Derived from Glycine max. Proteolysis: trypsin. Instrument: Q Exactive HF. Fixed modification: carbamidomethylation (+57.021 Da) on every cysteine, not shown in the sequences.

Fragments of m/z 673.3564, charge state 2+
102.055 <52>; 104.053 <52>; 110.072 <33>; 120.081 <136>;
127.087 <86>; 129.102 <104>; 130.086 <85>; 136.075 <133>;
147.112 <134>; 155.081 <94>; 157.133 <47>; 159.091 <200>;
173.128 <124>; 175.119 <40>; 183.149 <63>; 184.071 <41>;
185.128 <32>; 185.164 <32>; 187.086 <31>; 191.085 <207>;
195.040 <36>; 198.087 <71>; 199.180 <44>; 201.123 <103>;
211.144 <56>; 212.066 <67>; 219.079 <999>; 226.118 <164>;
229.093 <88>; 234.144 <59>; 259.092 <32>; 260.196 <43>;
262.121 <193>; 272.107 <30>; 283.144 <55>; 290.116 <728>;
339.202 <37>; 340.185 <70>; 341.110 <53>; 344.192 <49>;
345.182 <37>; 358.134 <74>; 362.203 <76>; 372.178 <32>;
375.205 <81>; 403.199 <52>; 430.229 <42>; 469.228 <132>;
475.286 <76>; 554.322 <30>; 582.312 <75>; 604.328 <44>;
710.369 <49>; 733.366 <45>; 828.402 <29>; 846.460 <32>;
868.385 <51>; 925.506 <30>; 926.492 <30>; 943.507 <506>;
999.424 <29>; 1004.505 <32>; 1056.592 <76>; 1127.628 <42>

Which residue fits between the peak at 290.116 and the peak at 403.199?
Between the peaks lies a gap of 113.083, matching leucine or isoleucine (L/I), for which the residue mass is 113.084.

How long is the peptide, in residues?
Peptide length = 12 residues.

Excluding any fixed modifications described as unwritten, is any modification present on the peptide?
Yes, namely oxidation on M1.

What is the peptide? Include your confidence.
M[Oxidation]AAIPLEELQSK (very strong)

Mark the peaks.
y1 147.112, y2 234.144, y3 362.203, y4 475.286, y5 604.328, y6 733.366, y7 846.460, y8 943.507, y9 1056.592, y10 1127.628, b2 219.079, b3 290.116, b4 403.199, y1-H2O 129.102, y1-NH3 130.086, y3-H2O 344.192, b2-CH4SO 155.081, b3-CH4SO 226.118, b3-H2O 272.107, b4-CH4SO 339.202, a2 191.085, a3 262.121, a4 375.205, internal-AI-CO 157.133, internal-IP-CO 183.149, internal-AI 185.128, internal-IP 211.144, internal-EE 259.092, internal-PLE 340.185, internal-LEE 372.178, internal-PLEE 469.228, internal-PLEEL 582.312, internal-PLEELQ 710.369, imm(E) 102.055, imm(M) 104.053

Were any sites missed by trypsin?
None present.

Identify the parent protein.
Rhodanese domain-containing protein (LOC100806845, I1K180), residues 269 to 280.